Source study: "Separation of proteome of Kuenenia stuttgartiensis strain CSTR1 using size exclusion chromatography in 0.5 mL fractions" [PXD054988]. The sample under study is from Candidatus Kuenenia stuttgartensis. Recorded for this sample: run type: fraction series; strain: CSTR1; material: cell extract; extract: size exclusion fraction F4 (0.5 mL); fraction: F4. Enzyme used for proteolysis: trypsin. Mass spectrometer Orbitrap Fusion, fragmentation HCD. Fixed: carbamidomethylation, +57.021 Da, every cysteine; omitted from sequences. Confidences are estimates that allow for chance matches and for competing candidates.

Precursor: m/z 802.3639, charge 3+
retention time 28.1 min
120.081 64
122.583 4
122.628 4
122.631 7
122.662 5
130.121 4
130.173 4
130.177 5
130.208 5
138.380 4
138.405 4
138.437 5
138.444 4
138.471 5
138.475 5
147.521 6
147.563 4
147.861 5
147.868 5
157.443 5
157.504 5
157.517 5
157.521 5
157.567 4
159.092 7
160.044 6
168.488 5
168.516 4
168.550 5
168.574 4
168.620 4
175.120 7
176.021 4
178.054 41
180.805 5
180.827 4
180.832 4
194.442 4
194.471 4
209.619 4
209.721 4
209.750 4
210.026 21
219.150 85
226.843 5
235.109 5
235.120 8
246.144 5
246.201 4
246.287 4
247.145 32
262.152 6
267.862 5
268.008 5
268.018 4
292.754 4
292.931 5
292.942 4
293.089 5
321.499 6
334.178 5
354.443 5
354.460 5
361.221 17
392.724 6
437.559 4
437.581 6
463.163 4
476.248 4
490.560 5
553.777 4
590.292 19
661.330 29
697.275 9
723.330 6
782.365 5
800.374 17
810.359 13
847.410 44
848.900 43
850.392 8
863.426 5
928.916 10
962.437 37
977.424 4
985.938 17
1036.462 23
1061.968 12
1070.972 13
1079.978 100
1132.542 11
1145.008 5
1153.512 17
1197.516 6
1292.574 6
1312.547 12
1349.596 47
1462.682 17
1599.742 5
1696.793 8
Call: VFSTNCPHLGCGIDWANDVSR (confident, 99%)
Chemical formula: C102H153N31O33S2; Calculated monoisotopic mass: 2404.0688 Da; Mass error: +0.4 ppm; Share of listed intensity explained: 64%; Bond coverage: 19 of 20; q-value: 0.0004; Protein: Putative rieske (2Fe-2S) subunit of the bc1 complex (isp, Q1Q1H3)
Identified fragments: 1079.978 -> y(19)(2+), 219.150 -> a(2), 120.081 -> F immonium, 1349.596 -> y(12), 847.410 -> y(7), 848.900 -> y(15)(2+), 962.437 -> y(8), 247.145 -> b(2), 661.330 -> y(6), 1036.462 -> y(18)(2+), 590.292 -> y(5), 985.938 -> y(17)(2+), 1462.682 -> y(13), 800.374 -> y(14)(2+), 361.221 -> y(3), 1153.512 -> y(20)(2+), 1070.972 -> y(19)-H2O(2+), 1132.542 -> y(10), 928.916 -> y(16)(2+), 1696.793 -> y(15), 235.120 -> int PH, 159.092 -> W immonium, 175.120 -> y(1), 723.330 -> y(13)-NH3(2+), 1292.574 -> y(11), 262.152 -> y(2), 334.178 -> b(3), 235.109 -> int FS, 1145.008 -> y(20)-NH3(2+), 1599.742 -> y(14), 463.163 -> int STNC, 977.424 -> y(17)-NH3(2+), 476.248 -> y(4)